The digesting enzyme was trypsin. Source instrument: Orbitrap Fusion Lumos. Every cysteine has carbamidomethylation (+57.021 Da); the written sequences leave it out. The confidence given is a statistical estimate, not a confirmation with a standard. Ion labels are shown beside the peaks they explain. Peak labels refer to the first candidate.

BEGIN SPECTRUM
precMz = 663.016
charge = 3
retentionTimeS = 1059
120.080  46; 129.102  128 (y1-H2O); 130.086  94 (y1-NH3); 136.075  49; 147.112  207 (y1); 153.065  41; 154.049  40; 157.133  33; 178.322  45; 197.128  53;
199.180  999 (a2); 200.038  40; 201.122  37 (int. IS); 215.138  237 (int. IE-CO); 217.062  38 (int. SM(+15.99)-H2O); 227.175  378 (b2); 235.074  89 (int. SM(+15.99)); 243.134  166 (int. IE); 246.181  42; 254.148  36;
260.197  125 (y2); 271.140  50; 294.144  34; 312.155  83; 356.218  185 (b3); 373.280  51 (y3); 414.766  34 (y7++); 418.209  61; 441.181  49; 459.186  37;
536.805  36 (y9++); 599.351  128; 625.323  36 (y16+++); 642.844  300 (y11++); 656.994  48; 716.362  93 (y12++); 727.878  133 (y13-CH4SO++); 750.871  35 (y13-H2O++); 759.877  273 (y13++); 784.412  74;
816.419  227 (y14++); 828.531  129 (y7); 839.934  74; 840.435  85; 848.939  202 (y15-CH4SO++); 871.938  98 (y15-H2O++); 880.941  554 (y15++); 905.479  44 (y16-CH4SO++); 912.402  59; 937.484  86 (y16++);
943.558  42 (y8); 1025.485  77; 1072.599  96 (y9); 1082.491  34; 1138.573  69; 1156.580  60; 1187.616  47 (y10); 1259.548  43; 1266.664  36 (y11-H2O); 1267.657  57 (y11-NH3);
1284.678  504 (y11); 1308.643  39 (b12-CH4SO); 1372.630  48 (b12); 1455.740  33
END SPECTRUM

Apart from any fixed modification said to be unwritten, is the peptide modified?
Yes, this peptide has oxidation on M6.

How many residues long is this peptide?
Residues: 17.

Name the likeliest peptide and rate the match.
IIEISM(+15.99)PDEDGRLEILK
Certainty: high